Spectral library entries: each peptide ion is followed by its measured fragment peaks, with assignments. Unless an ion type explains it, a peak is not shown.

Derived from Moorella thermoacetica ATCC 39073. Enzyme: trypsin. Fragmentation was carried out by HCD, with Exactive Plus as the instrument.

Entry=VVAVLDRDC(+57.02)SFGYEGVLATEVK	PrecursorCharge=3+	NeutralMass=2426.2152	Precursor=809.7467
#1 (171.112) 98 VA internal
#2 (171.149) 1000 a2
#3 (185.165) 88 VL-28 internal
#4 (187.071) 54 EG internal
#5 (193.097) 140 GY-28 internal
#6 (199.144) 739 b2
#7 (201.123) 87 LD-28 internal
#8 (213.087) 53 TE-18 internal
#9 (213.159) 68 VL internal
#10 (221.091) 73 GY internal
#11 (229.119) 49 LD internal
#12 (231.096) 72 TE internal
#13 (246.180) 223 y2
#14 (270.180) 588 b3
#15 (284.125) 56 ATE-18 internal
#16 (292.130) 50 SFG internal
#17 (302.134) 47 ATE internal
#18 (341.255) 82 a4
#19 (350.135) 59 GYE internal
#20 (357.214) 89 y3-18
#21 (369.249) 91 b4
#22 (375.224) 91 y3
#23 (383.265) 58 VAVL internal
#24 (476.271) 261 y4
#25 (547.308) 347 y5
#26 (660.395) 366 y6
#27 (759.463) 66 y7
#28 (816.481) 515 y8
#29 (915.932) 78 y16^2+
#30 (927.515) 64 y9-18
#31 (945.524) 312 y9
#32 (973.451) 122 y17^2+
#33 (1021.483) 81 y18-17^2+
#34 (1028.522) 65 b9
#35 (1029.993) 241 y18^2+
#36 (1079.527) 160 y19^2+
#37 (1097.546) 95 b10-18
#38 (1106.050) 67 y20-18^2+
#39 (1108.592) 94 y10
#40 (1115.044) 613 y20^2+
#41 (1164.584) 58 y21^2+
#42 (1165.604) 203 y11
#43 (1234.621) 80 a11
#44 (1262.612) 149 b11
#45 (1319.642) 289 b12
How sure: 0.99

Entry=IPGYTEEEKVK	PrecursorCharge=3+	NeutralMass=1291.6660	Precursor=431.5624
#1 (102.055) 296 imm. E
#2 (129.103) 1000 y1-18
#3 (130.087) 312 y1-17
#4 (136.076) 379 imm. Y
#5 (147.113) 432 y1
#6 (183.149) 90 a2
#7 (246.182) 130 y2
#8 (374.276) 95 y3
#9 (393.868) 395 y10^3+
#10 (422.721) 81 y7-18^2+
#11 (503.321) 110 y4
#12 (532.280) 127 b5
#13 (541.772) 137 y9^2+
#14 (590.298) 311 y10^2+
#15 (632.363) 259 y5
#16 (761.404) 109 y6
#17 (862.451) 212 y7
#18 (1082.537) 157 y9
How sure: 0.99

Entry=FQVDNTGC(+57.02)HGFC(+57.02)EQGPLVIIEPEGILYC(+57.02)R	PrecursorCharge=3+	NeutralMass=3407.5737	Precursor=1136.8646
#1 (259.105) 43 b2-17
#2 (268.164) 57 GPL internal
#3 (276.133) 235 b2
#4 (310.211) 76 PLV internal
#5 (335.145) 36 y2
#6 (367.230) 33 GPLV internal
#7 (375.199) 42 b3
#8 (473.207) 43 b4-17
#9 (490.225) 18 b4
#10 (498.210) 60 y3
#11 (504.250) 54 y8^2+
#12 (611.295) 91 y4
#13 (781.395) 160 y6
#14 (860.327) 17 b15-18^2+
#15 (860.820) 49 b15-17^2+
#16 (869.331) 42 b15^2+
#17 (974.395) 82 b17^2+
#18 (1007.494) 1000 y8
#19 (1015.425) 34 b18-17^2+
#20 (1023.939) 51 b18^2+
#21 (1099.414) 17 b10-17
#22 (1249.621) 624 y10
#23 (1263.517) 58 b11
#24 (1362.705) 620 y11
#25 (1423.544) 55 b12
#26 (1461.780) 161 y12
#27 (1552.595) 67 b13
#28 (1671.932) 74 y14
#29 (1680.640) 131 b14
#30 (1720.626) 29 b15-17
#31 (1728.912) 74 y15
#32 (1737.674) 113 b15
#33 (2046.841) 28 b18
How sure: 0.99

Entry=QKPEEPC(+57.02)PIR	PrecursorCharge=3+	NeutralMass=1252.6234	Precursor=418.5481
#1 (101.071) 110 a1
#2 (102.055) 203 imm. E
#3 (112.087) 94 imm. R-17
#4 (120.081) 85 b2-18^2+
#5 (133.043) 148 imm. C(cam)
#6 (158.092) 187 y1-17
#7 (169.097) 151 b3-17^2+
#8 (175.119) 702 y1
#9 (193.132) 62 y3^2+
#10 (239.150) 101 b2-18
#11 (240.134) 176 b2-17
#12 (288.203) 278 y2
#13 (321.672) 267 y5^2+
#14 (337.191) 64 b3-17
#15 (346.174) 92 b6-18^2+
#16 (355.196) 61 KPE internal
#17 (356.145) 157 PEE internal
#18 (368.229) 73 y3-17
#19 (385.255) 1000 y3
#20 (466.233) 74 b4-17
#21 (545.285) 205 y4
#22 (594.286) 71 b5-18
#23 (595.275) 142 b5-17
#24 (642.338) 337 y5
How sure: 0.99